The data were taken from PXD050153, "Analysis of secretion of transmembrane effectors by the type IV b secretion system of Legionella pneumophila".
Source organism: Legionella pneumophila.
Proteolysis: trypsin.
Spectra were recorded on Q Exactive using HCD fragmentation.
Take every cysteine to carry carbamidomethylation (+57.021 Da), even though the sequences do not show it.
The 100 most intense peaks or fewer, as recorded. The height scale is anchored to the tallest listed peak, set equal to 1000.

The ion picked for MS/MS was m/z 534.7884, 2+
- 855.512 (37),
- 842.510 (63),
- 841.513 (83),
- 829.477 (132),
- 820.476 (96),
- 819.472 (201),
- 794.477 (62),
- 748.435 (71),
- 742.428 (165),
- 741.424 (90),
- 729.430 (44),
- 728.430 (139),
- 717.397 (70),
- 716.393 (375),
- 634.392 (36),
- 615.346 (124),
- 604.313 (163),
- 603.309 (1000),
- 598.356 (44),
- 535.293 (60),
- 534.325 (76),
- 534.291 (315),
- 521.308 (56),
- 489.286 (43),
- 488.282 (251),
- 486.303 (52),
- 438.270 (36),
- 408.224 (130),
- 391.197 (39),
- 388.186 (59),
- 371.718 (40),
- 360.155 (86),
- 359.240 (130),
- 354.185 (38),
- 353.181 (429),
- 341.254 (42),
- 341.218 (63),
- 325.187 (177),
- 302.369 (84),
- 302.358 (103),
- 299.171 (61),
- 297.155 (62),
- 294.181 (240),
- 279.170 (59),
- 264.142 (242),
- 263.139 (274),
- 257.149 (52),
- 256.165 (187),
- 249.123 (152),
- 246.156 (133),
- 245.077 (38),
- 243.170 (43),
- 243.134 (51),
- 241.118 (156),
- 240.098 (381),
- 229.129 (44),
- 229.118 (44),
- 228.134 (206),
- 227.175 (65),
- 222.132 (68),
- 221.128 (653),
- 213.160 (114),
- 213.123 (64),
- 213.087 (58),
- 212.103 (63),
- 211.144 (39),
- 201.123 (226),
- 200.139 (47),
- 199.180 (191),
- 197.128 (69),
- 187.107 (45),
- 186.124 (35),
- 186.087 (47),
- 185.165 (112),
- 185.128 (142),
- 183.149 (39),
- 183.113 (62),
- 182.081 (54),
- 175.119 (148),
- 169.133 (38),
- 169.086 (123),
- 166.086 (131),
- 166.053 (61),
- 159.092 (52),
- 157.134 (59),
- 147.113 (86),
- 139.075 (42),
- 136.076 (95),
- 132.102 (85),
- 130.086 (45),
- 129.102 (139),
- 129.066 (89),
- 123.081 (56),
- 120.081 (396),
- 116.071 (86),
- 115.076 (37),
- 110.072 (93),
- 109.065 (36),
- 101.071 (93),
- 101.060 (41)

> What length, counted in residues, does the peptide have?
9 residues in total.

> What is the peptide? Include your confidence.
{"[Gln->pyro-Glu]-QQLIDEIAR": "very high"}

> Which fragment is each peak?
603.31 y5 | 353.18 b3 | 240.10 b2 | 716.39 y6 | 488.28 y4 | 325.19 a3 | 604.31 y5 iso1 | 175.12 y1 | 246.16 y2 | 829.48 y7 | 359.24 y3 | 101.07 imm. Q | 717.40 y6 iso1 | 212.10 a2 | 229.13 y2-NH3 | 489.29 y4 iso1 | 354.19 b3 iso1

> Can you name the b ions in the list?
b2 and b3.